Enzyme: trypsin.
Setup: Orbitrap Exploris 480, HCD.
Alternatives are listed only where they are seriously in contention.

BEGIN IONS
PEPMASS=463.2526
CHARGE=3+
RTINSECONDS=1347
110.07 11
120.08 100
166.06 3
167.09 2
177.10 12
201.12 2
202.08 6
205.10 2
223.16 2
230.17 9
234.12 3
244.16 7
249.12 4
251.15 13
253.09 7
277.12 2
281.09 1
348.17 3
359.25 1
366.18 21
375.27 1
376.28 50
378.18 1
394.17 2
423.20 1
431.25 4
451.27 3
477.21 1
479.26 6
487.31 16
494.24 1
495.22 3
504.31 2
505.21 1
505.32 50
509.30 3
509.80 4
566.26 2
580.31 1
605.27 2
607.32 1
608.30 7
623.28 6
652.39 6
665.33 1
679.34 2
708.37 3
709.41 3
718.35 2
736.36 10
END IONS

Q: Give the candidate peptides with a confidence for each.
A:
  LHDIEAGFEK[TMT6plex]	99%

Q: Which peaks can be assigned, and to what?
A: 110.07 is immonium H, 120.08 is immonium F, 177.10 is internal GF-CO, 205.10 is internal GF, 223.16 is a2+, 230.17 is intact tag, 244.16 is y2-H2O++, 249.12 is internal FE-CO, 251.15 is b2+, 253.09 is internal HD, 277.12 is internal FE, 348.17 is b3-H2O+, 359.25 is y1-NH3+, 366.18 is b3+, 376.28 is y1+, 451.27 is a4+, 479.26 is b4+, 487.31 is y2-H2O+, 495.22 is internal HDIE, 505.32 is y2+, 580.31 is a5+, 608.30 is b5+, 652.39 is y3+, 679.34 is b6+, 708.37 is a7+, 709.41 is y4+, 718.35 is b7-H2O+, 736.36 is b7+

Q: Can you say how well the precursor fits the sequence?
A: Expected m/z 463.2521; deviation +1.0 ppm.

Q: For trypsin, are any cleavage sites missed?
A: Missed cleavages: none.

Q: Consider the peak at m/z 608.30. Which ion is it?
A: Peak at m/z 608.30, assigned b5+: the first 5 residues (LHDIE), charge 1+.

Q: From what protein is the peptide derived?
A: TonB-dependent receptor (EU348_13120, A0A411DNY0, Chryseobacterium indologenes), residues 498 to 507.